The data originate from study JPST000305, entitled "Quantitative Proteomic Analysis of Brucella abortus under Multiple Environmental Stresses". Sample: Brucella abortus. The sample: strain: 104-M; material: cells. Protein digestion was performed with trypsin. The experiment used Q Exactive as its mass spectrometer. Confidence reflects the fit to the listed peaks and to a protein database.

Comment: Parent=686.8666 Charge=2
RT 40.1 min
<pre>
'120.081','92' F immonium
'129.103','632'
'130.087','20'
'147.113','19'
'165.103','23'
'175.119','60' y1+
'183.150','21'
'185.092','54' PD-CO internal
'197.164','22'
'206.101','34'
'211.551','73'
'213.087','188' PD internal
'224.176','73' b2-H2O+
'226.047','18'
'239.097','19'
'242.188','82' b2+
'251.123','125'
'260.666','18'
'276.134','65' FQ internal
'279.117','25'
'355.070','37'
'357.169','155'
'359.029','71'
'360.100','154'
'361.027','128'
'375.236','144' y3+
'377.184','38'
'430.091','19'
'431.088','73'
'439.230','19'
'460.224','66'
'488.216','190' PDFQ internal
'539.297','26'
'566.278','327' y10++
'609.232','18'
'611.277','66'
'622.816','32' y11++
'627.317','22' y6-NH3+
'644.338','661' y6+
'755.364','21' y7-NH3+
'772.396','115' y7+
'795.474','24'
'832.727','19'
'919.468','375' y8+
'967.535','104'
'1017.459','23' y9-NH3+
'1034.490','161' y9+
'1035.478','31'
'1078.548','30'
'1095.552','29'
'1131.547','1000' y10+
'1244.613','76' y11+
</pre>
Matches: {"KLPDFQPGDTVR": "99%"}
Mods: none
Molecular formula: C61H97N17O19
Error: +2.9 ppm
Share of listed intensity explained: 64%
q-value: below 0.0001
From protein: Large ribosomal subunit protein bL19 (rplS, Q57AY9)
Location: 21-32
Organism: Brucella abortus
Stretches of unproven order: P7-D9, T10-V11